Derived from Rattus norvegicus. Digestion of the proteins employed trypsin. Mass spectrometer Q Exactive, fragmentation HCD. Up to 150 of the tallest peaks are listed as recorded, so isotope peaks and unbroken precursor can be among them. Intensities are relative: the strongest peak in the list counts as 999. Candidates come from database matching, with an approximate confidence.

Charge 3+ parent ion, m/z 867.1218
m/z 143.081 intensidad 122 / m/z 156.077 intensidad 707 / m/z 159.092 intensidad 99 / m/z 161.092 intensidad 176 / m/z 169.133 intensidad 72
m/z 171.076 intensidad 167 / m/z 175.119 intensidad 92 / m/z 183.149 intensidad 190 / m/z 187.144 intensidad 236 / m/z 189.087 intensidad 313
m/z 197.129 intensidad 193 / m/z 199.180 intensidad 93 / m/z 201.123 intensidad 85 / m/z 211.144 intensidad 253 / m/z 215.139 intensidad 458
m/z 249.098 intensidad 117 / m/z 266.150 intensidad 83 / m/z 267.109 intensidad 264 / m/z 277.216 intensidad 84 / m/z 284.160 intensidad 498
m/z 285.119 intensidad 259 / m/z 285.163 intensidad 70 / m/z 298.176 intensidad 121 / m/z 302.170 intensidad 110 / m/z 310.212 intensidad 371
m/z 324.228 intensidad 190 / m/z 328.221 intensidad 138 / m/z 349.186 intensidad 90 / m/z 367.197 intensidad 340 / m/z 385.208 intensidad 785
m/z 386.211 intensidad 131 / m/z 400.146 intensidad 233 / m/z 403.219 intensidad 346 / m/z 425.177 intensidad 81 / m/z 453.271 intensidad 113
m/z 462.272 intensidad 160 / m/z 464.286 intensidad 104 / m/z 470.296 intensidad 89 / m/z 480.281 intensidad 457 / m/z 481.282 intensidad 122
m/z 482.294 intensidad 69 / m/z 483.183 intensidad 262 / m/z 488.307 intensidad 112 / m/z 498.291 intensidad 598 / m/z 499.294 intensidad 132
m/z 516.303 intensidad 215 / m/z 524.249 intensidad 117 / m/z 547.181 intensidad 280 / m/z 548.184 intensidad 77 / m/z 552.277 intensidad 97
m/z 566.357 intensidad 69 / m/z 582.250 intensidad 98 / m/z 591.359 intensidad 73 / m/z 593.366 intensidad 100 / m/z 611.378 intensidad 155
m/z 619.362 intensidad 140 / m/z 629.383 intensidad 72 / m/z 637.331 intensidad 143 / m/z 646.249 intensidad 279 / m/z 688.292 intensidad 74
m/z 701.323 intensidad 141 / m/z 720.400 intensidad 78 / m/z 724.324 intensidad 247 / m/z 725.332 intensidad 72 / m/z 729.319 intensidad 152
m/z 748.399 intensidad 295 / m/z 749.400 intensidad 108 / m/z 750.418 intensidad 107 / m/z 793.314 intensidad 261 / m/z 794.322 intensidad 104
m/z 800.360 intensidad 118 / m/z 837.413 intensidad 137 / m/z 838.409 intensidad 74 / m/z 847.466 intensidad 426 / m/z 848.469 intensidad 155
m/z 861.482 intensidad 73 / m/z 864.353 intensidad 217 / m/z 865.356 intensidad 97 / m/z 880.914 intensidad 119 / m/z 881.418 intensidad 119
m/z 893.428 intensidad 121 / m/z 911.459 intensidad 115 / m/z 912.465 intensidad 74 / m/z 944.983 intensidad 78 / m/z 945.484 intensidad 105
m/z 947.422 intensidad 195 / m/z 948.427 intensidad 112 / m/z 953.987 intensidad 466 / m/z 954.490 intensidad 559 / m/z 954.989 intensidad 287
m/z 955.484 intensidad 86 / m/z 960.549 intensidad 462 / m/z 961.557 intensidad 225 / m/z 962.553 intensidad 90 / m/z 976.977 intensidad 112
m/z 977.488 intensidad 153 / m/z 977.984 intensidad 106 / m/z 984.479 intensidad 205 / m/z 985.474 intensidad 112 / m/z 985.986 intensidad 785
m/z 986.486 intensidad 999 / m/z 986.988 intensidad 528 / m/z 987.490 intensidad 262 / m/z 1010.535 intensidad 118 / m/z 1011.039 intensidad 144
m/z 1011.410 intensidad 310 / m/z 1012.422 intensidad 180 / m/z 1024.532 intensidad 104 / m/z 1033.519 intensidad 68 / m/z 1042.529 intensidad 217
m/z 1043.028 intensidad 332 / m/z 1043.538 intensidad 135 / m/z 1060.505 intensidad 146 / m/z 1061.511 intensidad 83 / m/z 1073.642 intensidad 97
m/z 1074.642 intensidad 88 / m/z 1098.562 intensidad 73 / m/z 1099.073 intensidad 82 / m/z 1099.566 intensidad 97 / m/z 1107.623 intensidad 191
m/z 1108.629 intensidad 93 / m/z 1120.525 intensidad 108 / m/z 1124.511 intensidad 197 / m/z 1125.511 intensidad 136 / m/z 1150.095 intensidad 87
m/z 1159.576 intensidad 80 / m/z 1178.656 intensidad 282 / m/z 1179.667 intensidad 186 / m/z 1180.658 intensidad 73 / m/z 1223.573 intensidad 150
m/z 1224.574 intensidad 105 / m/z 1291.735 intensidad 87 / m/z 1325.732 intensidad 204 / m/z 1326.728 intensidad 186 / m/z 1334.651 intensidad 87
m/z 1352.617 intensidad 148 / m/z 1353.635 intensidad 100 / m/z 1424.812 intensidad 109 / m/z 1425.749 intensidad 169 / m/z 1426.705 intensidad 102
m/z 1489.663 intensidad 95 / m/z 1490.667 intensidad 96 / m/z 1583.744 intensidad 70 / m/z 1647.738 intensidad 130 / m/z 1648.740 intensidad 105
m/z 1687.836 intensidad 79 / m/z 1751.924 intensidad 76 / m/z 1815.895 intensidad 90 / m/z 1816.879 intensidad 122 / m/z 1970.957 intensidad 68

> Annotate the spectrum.
y1 156.077 | a2 161.092 | b2-H2O 171.076 | int. IP-CO 183.149 | int. TL-CO 187.144 | b2 189.087 | int. TL-H2O 197.129 | int. IP 211.144 | int. TL 215.139 | y2-H2O 267.109 | b3-H2O 284.160 | y2 285.119 | b3-H2O isotope 285.163 | b3 302.170 | int. LTL-H2O 310.212 | int. LIP 324.228 | int. LTL 328.221 | b4-H2O 385.208 | b4-H2O isotope 386.211 | y3 400.146 | b4 403.219 | int. GTHE 425.177 | int. PLLGT 482.294 | y4-CH4SO 483.183 | a5 488.307 | b5-H2O 498.291 | b5-H2O isotope 499.294 | b5 516.303 | y4 547.181 | y4 isotope 548.184 | y5-CH4SO 582.250 | b6-H2O 611.378 | b6 629.383 | y5 646.249 | y6-CH4SO 729.319 | y6 793.314 | y6 isotope 794.322 | y7-CH4SO 800.360 | y7 864.353 | y7 isotope 865.356 | y15^2+ 880.914 | y15^2+ isotope 881.418 | y8-CH4SO 947.422 | y8-CH4SO isotope 948.427 | y17-CH4SO^2+ 953.987 | y17-CH4SO^2+ isotope 954.490 | y17-CH4SO^2+ 2nd isotope 954.989 | y17-CH4SO^2+ 3rd isotope 955.484 | y17-H2O^2+ 976.977 | y17-H2O^2+ isotope 977.488 | y17-H2O^2+ 2nd isotope 977.984 | y17^2+ 985.986 | y17^2+ isotope 986.486 | y17^2+ 2nd isotope 986.988 | y17^2+ 3rd isotope 987.490 | y18-CH4SO^2+ 1010.535 | y18-CH4SO^2+ isotope 1011.039 | y18-H2O^2+ 1033.519 | y18^2+ 1042.529 | y18^2+ isotope 1043.028 | y18^2+ 2nd isotope 1043.538 | y9-CH4SO 1060.505 | y9-CH4SO isotope 1061.511 | y9 1124.511 | y9 isotope 1125.511 | y10-CH4SO 1159.576 | y10 1223.573 | y10 isotope 1224.574 | y11 1352.617 | y12 1489.663 | y12 isotope 1490.667 | y14-CH4SO 1583.744 | y14 1647.738 | y14 isotope 1648.740 | y17 1970.957

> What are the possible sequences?
STLTLIPLLGTHEVIFAFVM[Oxidation]DEH, probability 99%